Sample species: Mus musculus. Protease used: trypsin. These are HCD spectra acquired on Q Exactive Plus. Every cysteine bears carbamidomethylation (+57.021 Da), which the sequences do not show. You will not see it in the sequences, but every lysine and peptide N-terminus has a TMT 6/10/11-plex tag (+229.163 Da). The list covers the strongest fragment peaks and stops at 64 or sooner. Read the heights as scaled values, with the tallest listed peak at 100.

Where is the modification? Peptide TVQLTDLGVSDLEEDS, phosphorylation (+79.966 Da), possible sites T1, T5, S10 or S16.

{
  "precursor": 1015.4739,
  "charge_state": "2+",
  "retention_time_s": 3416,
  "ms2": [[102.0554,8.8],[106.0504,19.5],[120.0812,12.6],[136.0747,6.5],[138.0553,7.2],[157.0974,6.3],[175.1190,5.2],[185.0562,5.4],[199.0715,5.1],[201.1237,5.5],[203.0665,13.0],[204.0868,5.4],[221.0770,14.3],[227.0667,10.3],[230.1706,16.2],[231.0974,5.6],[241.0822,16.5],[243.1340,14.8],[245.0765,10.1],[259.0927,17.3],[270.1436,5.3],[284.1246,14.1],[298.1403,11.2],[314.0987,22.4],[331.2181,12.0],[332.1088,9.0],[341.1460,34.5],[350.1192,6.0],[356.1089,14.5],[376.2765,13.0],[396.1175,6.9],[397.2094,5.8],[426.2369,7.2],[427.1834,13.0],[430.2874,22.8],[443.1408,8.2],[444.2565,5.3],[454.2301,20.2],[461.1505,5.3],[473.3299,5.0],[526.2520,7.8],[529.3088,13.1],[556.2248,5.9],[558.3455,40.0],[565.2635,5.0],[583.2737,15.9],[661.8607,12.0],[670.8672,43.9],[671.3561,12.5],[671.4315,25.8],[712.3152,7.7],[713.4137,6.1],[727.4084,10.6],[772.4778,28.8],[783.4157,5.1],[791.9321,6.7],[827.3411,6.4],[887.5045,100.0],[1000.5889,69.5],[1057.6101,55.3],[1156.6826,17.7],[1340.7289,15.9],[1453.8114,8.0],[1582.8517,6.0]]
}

b6 at 887.5045, b7 at 1000.5889 and b8 at 1057.6101: consistent with S10, not with T5. S10 fits y1 at 106.0504, y2 at 221.0770 and y3 at 350.1192; the alternative, S16, fails to. Supporting ion data: b6 at 887.5045, b7 at 1000.5889 and b8 at 1057.6101. Fit: S10, not T1. Assigned site S10: TVQLTDLGVS(+79.97)DLEEDS.

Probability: 99%
Labelled peaks: 106.0504 is y1, 221.0770 is y2, 350.1192 is y3, 331.2181 is b1, 430.2874 is b2, 558.3455 is b3, 671.4315 is b4, 772.4778 is b5, 887.5045 is b6, 1000.5889 is b7, 1057.6101 is b8, 1156.6826 is b9, 203.0665 is y2-H2O, 332.1088 is y3-H2O, 461.1505 is y4-H2O, 1340.7289 is b11-H3PO4, 1453.8114 is b12-H3PO4, 1582.8517 is b13-H3PO4, 157.0974 is internal-GV, 227.0667 is internal-ED-H2O, 231.0974 is internal-EE-CO, 241.0822 is internal-EE-H2O, 243.1340 is internal-LE, 245.0765 is internal-ED, 259.0927 is internal-EE, 396.1175 is internal-S(+79.97)DL, 102.0554 is E immonium, 230.1706 is tag ion